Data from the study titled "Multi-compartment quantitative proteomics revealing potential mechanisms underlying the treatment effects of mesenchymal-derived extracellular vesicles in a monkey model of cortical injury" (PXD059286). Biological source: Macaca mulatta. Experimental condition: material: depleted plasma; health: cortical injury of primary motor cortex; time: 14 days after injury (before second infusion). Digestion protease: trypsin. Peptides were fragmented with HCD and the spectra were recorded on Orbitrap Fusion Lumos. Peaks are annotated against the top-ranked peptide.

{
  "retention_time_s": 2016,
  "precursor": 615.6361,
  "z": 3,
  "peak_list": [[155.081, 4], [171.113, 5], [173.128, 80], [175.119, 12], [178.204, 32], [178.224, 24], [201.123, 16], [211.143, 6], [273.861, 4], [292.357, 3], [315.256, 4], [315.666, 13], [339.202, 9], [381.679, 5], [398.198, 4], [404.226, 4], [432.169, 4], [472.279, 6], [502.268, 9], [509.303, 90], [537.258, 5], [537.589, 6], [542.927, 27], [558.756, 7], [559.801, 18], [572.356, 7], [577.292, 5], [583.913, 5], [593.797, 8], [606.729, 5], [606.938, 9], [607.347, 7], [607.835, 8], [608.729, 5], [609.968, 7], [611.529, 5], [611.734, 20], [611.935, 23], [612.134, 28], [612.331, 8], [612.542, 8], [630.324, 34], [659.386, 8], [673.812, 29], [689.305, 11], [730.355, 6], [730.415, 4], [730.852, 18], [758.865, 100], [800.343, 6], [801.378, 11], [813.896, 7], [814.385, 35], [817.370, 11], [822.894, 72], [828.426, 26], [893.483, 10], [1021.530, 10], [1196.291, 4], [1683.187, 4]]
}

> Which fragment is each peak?
175.119 (y1 +R); 404.226 (y3 +QT); 630.324 (y5 +PE); 315.666 (y5 2+); 828.426 (y7 +PT); 593.797 (y10 2+ +SRD); 673.812 (y11 2+ +C(cam)); 730.355 (y12 2+ +I); 758.865 (y13 2+ +G); 822.894 (y14 2+ +Q); 201.123 (b2 +SL); 813.896 (y14-H2O 2+); 814.385 (y14-NH3 2+); 173.128 (a2); 609.968 (prec-NH3 3+); 171.113 (internal GI)

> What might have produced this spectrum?
SLQGIC(cam)SRDPTPEQTR, probability 0.99

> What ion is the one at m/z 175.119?
m/z 175.119 is identified as y1, representing the last residue (R), charge 1+.